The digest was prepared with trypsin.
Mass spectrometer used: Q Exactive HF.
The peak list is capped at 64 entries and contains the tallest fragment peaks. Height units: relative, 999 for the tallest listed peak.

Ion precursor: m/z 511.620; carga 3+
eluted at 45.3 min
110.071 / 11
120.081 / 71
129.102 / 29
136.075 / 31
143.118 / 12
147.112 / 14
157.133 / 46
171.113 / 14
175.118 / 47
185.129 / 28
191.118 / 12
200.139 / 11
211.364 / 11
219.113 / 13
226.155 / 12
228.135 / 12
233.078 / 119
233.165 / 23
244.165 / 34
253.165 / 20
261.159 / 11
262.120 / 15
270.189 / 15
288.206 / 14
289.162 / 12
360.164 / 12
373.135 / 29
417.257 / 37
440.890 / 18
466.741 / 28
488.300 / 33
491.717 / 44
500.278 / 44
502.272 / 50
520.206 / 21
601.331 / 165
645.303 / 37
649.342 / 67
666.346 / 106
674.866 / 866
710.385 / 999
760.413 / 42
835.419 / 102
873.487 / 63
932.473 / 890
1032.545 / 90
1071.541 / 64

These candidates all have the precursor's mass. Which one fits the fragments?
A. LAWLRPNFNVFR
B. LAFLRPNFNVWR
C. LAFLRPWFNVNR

Option C.

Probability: 99%
Fragment assignments: [(120.081, "imm(F)"), (157.133, "a(2)"), (175.118, "y(1)"), (185.129, "b(2)"), (191.118, "int AF-CO"), (219.113, "int AF"), (233.165, "int FL-CO"), (261.159, "int FL"), (262.120, "int FN"), (289.162, "y(2)"), (417.257, "int FLR"), (466.741, "y(7)^2"), (488.300, "int AFLR"), (502.272, "y(4)"), (601.331, "y(9)^2"), (649.342, "y(5)"), (666.346, "y(10)-NH3^2"), (674.866, "y(10)^2"), (710.385, "y(11)^2"), (835.419, "y(6)"), (932.473, "y(7)"), (1071.541, "y(8)-NH3")]